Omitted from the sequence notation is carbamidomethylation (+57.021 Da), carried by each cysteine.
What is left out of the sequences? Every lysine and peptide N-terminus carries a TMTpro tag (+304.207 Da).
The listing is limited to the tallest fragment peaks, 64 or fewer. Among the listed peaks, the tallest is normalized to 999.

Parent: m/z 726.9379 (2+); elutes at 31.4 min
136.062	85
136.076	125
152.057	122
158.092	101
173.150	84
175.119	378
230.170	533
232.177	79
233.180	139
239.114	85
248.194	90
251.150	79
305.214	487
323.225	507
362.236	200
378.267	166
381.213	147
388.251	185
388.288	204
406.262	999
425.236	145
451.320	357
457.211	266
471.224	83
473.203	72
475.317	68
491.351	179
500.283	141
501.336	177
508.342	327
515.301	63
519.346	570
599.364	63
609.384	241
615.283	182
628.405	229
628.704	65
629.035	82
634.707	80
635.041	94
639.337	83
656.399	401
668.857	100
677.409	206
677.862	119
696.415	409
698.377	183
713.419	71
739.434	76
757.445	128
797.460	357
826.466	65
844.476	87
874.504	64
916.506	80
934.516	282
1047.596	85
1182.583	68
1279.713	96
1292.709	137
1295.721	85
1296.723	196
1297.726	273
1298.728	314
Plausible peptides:
- TIHTSTGK [very strong]
Calculated monoisotopic mass: 1451.8593 Da; Backbone bonds with an ion: 7 of 7; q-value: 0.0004; From protein: Delta(14)-sterol reductase LBR (Lbr, Q3U9G9); Protein positions: 536-543; Organism: Mus musculus; Observed mass: 1451.861 Da
Identified fragments: {"int(HT)": 239.11, "int(IH)": 251.15, "intact tag": 305.21, "a1": 378.27, "b1": 406.26, "y1": 451.32, "a2": 491.35, "b2-H2O": 501.34, "y2": 508.34, "y7-H2O++": 515.30, "b2": 519.35, "y3": 609.38, "a3": 628.41, "b3": 656.40, "y4": 696.42, "b4-H2O": 739.43, "b4": 757.45, "y5": 797.46, "b5-H2O": 826.47, "b5": 844.48, "y6-H2O": 916.51, "y6": 934.52, "y7": 1047.60}

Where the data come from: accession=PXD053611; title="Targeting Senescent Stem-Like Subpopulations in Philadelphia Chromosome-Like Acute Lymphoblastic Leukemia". The sample was obtained from Mus musculus. Cells were lysed, digested, desalted and labelled with TMT16, then pooled. The pool was separated by high-pH HPLC into 40 fractions concatenated to 20. Phosphopeptides were enriched with TiO2 and analysed on a Q Exactive HF. Sample conditions: run type: fraction series; material: leukemia cells from xenograft; health: CRLF2-rearranged Ph-like B-cell acute lymphoblastic leukemia; treatment: ruxolitinib in vivo; extract: TiO2 phosphopeptide enrichment; mixed channels: ruxolitinib 0, 3, 7, 28, 56 days in two xenograft models; fraction: 19. Enzymatic digestion was performed using trypsin. The peptide ions were fragmented by HCD; the mass spectrometer was Q Exactive HF.